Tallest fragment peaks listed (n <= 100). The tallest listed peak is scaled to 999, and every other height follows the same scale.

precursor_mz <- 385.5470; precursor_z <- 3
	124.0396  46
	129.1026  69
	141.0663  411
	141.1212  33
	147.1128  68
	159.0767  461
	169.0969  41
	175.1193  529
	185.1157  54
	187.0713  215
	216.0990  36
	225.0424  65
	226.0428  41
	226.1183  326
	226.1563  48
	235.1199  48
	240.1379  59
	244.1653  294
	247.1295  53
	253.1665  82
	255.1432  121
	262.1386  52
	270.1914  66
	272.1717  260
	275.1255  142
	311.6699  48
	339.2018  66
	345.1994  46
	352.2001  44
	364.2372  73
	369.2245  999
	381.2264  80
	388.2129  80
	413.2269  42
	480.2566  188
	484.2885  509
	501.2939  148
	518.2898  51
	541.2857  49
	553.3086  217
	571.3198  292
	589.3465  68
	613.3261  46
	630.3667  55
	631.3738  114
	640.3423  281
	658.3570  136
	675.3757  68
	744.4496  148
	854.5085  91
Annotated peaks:
y3: 369.22
y1: 175.12
b4: 484.29
int(QP): 226.12
b5: 571.32
b6-H2O: 640.34
y2: 272.17
b5-H2O: 553.31
y4-NH3: 480.26
b6: 658.36
y2-NH3: 255.14
b2-NH3: 253.17
b2: 270.19
y3++: 185.12
y3-NH3: 352.20
int(SQ): 216.10
Top candidate: LRVDSSQPPR [firm]
Modifications: none
Intensity explained: 55%
Bond coverage: 7 of 9
Source protein: Presenilin (LOC113506733, A0A7E5WWZ8)
Location: 368-377
Species: Trichoplusia ni
Neutral mass: 1153.619 Da

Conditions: The study covers Spodoptera frugiperda and Trichoplusia ni. Conditions of this sample: strain: High Five; material: cells; extract: tryptic peptides, high pH reversed-phase prefractionated; method: MaxQuant Andromeda peak list, HCD FTMS. Cleaved with trypsin. Charge deconvolution was applied to those fragments whose charge was readable.